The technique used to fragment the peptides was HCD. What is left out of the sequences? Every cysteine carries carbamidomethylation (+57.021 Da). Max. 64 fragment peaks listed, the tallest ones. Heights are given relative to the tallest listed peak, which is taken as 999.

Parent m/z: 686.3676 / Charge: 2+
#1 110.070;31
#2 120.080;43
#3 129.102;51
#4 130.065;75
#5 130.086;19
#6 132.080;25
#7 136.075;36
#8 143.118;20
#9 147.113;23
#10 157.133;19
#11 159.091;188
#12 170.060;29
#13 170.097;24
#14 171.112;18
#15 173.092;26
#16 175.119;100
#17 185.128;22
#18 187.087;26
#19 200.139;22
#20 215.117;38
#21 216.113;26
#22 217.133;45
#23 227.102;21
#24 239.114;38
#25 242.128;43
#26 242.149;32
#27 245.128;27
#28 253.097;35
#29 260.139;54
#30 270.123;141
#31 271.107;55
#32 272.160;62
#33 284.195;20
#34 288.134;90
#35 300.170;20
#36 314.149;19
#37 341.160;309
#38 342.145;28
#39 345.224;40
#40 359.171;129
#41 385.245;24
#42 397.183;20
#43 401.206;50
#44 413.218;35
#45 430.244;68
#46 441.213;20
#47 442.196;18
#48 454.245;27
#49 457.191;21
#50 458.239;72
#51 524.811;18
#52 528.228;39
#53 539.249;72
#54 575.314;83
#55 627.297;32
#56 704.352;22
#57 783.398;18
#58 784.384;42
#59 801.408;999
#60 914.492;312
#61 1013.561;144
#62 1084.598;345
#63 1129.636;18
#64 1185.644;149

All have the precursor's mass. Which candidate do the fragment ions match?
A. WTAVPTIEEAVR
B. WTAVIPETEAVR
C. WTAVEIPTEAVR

Best fit: B
Matches among the b and y ions: 9 for A, 13 for B and 10 for C.

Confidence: 99%
Fragment ions:
143.118  int. AV-CO
159.091  imm(W)
171.112  int. AV
173.092  int. TA
175.119  y1
227.102  int. PE
260.139  a2
270.123  b2-H2O
272.160  int. TAV
284.195  int. AVI
288.134  b2
341.160  b3-H2O
345.224  y3
359.171  b3
385.245  int. TAVI
401.206  y7++
430.244  a4
457.191  int. PETE
458.239  b4
528.228  int. PETEA
575.314  y5
627.297  int. PETEAV
704.352  y6
783.398  y7-H2O
784.384  y7-NH3
801.408  y7
914.492  y8
1013.561  y9
1084.598  y10
1185.644  y11